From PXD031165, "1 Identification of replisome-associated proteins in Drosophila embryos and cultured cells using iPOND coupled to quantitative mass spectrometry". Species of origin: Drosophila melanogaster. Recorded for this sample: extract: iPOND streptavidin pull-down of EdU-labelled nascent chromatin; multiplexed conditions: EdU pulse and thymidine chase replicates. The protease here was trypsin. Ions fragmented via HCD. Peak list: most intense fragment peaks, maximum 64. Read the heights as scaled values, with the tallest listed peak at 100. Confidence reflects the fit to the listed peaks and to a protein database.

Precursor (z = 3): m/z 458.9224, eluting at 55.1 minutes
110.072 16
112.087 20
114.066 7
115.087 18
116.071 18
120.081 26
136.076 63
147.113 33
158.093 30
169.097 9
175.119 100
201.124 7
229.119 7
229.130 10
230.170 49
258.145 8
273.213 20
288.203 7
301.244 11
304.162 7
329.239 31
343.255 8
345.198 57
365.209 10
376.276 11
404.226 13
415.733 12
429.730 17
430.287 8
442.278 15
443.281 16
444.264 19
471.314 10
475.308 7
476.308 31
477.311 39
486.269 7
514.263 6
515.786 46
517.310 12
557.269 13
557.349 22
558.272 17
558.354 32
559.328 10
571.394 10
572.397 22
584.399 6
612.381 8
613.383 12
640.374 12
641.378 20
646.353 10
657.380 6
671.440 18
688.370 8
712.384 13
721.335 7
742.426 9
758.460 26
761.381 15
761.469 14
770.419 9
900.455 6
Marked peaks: y1+ (175.12) | y3+ (404.23) | y4+ (517.31) | y5+ (646.35) | y6+ (761.38) | y8++ (515.79) | b1+ (345.20) | b4++ (365.21) | b5++ (429.73) | b6++ (486.27) | y1-NH3+ (158.09) | y7-NH3+ (900.46) | b4-NH3+ (712.38) | a2+ (430.29) | LRDE internal (514.26) | immonium R-NH3 (112.09) | tag ion (230.17)
Sequence: [TMT6plex]-DLRDELTQR
Confidence: very strong
Could also be: -
Monoisotopic mass: 1373.7466 Da | Mass error: -0.9 ppm | Matched intensity: 36% | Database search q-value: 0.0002 | Protein's organism: Drosophila melanogaster | Observed mass: 1373.745 Da | Order not fixed by the main ion series: L2-R3, T7-Q8